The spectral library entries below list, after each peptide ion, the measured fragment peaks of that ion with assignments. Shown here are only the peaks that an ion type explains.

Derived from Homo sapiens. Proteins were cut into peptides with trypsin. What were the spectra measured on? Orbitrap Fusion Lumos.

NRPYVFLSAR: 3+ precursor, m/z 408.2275
- mass=120.08, height=100 <immonium F>
- mass=136.08, height=19 <immonium Y>
- mass=158.09, height=12 <y1-NH3>
- mass=175.12, height=44 <y1>
- mass=254.13, height=13 <b2-NH3>
- mass=271.15, height=15 <b2>
- mass=333.19, height=74 <y3>
- mass=446.27, height=65 <y4>
- mass=503.27, height=26 <a4>
- mass=531.27, height=76 <b4>
- mass=593.34, height=71 <y5>
- mass=602.34, height=40 <a5>
- mass=630.34, height=49 <b5>
- mass=749.42, height=16 <a6>
- mass=777.40, height=23 <b6>
Confidence: 99%

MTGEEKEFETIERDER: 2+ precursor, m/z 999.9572
- mass=175.12, height=23 <y1>
- mass=187.07, height=2 <internal GE>
- mass=205.10, height=2 <a2>
- mass=233.10, height=4 <b2>
- mass=286.15, height=3 <y2-H2O>
- mass=290.12, height=2 <b3>
- mass=304.16, height=100 <y2>
- mass=316.11, height=2 <internal GEE>
- mass=417.16, height=3 <internal TGEE>
- mass=419.19, height=3 <y3>
- mass=500.29, height=3 <internal TIER>
- mass=548.20, height=2 <b5>
- mass=558.26, height=2 <y4-NH3>
- mass=575.29, height=6 <y4>
- mass=597.79, height=3 <y9²⁺>
- mass=726.37, height=8 <y11²⁺>
- mass=726.87, height=8 <y11²⁺ 13C>
- mass=787.33, height=5 <b7-H2O>
- mass=790.89, height=8 <y12²⁺>
- mass=791.38, height=9 <y12²⁺ 13C>
- mass=805.34, height=7 <b7>
- mass=883.92, height=5 <y14²⁺>
- mass=901.45, height=5 <y7-NH3>
- mass=918.47, height=6 <y7>
- mass=934.43, height=3 <y15²⁺>
- mass=952.41, height=3 <b8>
- mass=990.96, height=21 <parent-H2O²⁺>
- mass=991.45, height=34 <parent-NH3²⁺>
- mass=991.95, height=47 <parent-NH3²⁺ 13C>
- mass=1030.49, height=4 <y8-NH3>
- mass=1081.45, height=4 <b9>
- mass=1177.56, height=7 <y9-NH3>
- mass=1194.58, height=6 <y9>
- mass=1306.61, height=6 <y10-NH3>
- mass=1323.62, height=3 <y10>
- mass=1695.76, height=42 <b14>
- mass=1824.82, height=5 <b15>
Confidence: 99%